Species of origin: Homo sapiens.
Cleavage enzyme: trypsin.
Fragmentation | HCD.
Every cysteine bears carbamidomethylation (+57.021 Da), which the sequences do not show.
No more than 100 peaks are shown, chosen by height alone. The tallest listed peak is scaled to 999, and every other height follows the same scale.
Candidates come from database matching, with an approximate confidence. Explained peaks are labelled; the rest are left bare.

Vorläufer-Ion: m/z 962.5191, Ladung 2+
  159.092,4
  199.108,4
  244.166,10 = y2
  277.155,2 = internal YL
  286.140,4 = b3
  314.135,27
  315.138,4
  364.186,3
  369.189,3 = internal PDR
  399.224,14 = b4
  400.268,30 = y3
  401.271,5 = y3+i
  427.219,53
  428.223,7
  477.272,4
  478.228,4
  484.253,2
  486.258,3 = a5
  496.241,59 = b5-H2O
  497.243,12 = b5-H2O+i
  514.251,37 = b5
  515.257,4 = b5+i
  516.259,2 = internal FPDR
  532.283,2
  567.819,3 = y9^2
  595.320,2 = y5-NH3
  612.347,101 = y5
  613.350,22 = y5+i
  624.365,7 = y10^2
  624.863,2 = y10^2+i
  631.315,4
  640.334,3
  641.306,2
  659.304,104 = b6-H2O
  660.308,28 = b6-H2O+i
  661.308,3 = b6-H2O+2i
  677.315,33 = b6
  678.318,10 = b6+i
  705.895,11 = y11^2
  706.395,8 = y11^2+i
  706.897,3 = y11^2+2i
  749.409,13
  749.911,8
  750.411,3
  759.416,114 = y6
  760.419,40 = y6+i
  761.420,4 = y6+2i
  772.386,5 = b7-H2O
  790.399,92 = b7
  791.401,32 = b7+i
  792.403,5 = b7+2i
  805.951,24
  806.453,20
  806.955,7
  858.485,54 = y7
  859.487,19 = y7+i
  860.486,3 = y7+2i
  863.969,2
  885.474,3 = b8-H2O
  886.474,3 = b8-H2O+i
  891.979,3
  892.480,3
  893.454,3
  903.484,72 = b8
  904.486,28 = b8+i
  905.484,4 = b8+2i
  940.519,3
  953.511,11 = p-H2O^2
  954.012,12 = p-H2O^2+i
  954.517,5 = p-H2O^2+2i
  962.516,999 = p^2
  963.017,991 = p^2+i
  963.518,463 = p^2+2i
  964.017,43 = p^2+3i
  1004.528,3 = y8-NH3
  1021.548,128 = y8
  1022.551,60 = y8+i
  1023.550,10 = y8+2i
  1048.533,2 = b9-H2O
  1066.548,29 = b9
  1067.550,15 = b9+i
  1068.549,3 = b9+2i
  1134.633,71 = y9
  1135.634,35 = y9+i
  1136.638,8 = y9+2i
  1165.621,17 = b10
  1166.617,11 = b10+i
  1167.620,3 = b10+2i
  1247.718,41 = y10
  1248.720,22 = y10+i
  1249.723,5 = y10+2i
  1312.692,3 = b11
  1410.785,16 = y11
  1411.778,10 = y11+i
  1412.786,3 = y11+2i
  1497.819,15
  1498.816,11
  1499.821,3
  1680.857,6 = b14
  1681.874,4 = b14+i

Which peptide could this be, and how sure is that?
LGDLN(+0.98)YLIYVFPDRPK, probability 99%

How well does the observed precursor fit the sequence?
The theoretical m/z is 962.5144, which gives an error of +4.9 ppm.